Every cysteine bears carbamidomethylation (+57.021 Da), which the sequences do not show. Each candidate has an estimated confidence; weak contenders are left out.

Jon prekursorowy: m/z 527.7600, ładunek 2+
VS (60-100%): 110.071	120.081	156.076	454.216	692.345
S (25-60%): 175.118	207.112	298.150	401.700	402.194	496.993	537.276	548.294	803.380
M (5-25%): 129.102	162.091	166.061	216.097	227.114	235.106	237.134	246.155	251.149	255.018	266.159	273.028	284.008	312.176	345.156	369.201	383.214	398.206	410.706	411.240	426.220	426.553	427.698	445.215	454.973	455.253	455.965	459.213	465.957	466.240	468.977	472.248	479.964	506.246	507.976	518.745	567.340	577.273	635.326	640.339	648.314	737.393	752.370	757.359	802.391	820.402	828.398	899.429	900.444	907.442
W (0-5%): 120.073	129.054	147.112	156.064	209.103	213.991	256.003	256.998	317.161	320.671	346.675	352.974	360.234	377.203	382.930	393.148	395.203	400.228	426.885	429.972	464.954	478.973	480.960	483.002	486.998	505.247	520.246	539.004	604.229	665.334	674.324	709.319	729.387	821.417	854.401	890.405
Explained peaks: {"156.076": "y1 +H", "227.114": "y2 +A", "298.150": "y3 +A", "411.240": "y4 +L", "548.294": "y5 +H", "635.326": "y6 +S", "692.345": "y7 +G", "346.675": "y7++", "820.402": "y8 +Q", "410.706": "y8++", "907.442": "y9 +S", "454.216": "y9++", "235.106": "b2 +FS", "757.359": "b7", "828.398": "b8 +A", "899.429": "b9 +A", "209.103": "y2-H2O", "802.391": "y8-H2O", "803.380": "y8-NH3", "401.700": "y8-H2O++", "402.194": "y8-NH3++", "890.405": "y9-NH3", "445.215": "y9-H2O++", "345.156": "b3-H2O", "207.112": "a2", "518.745": "precursor-H2O++", "216.097": "internal-SQ", "251.149": "internal-HL", "395.203": "internal-GSHL", "110.071": "H immonium", "120.081": "F immonium"}
What it could be:
1) FSQGSHLAAH (fairly confident)
Modified residues: none | Formula: C46H67N15O14 | Cleavages seen: 9 of 9 | Organism: Homo sapiens | Residues whose order the peaks leave open: none

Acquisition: The sample analysed here came from Homo sapiens. The experiment used HCD for fragmentation.